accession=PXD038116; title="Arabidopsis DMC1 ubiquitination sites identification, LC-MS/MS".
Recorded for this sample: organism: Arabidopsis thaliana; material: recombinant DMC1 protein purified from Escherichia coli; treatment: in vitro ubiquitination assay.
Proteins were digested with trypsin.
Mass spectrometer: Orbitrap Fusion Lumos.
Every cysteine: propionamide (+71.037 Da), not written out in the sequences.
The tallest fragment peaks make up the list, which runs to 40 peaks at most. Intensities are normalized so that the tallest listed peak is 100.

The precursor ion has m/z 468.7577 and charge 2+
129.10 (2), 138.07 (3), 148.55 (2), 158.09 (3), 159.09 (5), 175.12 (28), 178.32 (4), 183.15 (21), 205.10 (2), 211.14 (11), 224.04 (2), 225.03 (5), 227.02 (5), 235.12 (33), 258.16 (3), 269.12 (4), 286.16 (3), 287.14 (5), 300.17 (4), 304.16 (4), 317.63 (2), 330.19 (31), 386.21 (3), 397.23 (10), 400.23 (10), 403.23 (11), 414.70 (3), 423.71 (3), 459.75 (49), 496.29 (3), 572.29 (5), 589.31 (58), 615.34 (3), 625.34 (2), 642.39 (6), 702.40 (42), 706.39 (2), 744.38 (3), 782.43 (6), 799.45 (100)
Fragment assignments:
175.12	y1 +R
304.16	y2 +E
403.23	y3 +V
589.31	y4 +W
702.40	y5 +L
799.45	y6 +P
400.23	y6^2
235.12	b2 +HP
158.09	y1-NH3
286.16	y2-H2O
287.14	y2-NH3
386.21	y3-NH3
572.29	y4-NH3
782.43	y6-NH3
330.19	b3-H2O
615.34	b5-H2O
744.38	b6-H2O
459.75	parent-H2O^2
183.15	internal PL-CO
211.14	internal PL
300.17	internal LW
397.23	internal PLW
496.29	internal PLWV
625.34	internal PLWVE
159.09	Imm-W
Leading candidate: HPLWVER (99%)
Elemental formula: C44H65N13O10
Calculated mass: 935.4977 Da
Intensity explained: 90%